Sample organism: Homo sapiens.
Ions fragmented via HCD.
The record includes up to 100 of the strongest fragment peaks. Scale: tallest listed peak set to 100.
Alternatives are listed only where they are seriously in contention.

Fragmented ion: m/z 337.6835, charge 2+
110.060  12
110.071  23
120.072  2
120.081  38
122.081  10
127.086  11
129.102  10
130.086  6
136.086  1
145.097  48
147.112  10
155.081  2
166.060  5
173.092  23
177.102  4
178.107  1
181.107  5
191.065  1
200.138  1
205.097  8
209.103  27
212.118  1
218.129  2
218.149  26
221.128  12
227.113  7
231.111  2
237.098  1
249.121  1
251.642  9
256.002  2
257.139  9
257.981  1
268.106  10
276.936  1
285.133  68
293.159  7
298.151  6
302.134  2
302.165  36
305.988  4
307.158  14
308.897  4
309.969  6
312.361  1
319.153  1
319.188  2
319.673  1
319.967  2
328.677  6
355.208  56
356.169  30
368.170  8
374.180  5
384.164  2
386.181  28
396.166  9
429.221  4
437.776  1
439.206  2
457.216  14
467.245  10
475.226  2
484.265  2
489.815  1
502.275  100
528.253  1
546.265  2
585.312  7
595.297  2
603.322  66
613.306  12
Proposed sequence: ATFHAK
Match probability: 98%
PTMs: none
Formula: C31H47N9O8
Precursor mass error: -3.4 ppm
Explained intensity: 80%
Bond coverage: 5 of 5
Order not fixed by the main ion series: none
What each peak is:
147.112: y1
218.149: y2
355.208: y3
502.275: y4
251.642: y4 2+
603.322: y5
302.165: y5 2+
173.092: b2
457.216: b4
528.253: b5
129.102: y1-H2O
130.086: y1-NH3
200.138: y2-H2O
484.265: y4-H2O
585.312: y5-H2O
293.159: y5-H2O 2+
155.081: b2-H2O
439.206: b4-H2O
145.097: a2
429.221: a4
328.677: precursor-H2O 2+
181.107: int. HA-CO
209.103: int. HA
221.128: int. TF-CO
231.111: int. TF-H2O
249.121: int. TF
257.139: int. FH-CO
285.133: int. FH
356.169: int. FHA
368.170: int. TFH-H2O
386.181: int. TFH
110.071: imm(H)
120.081: imm(F)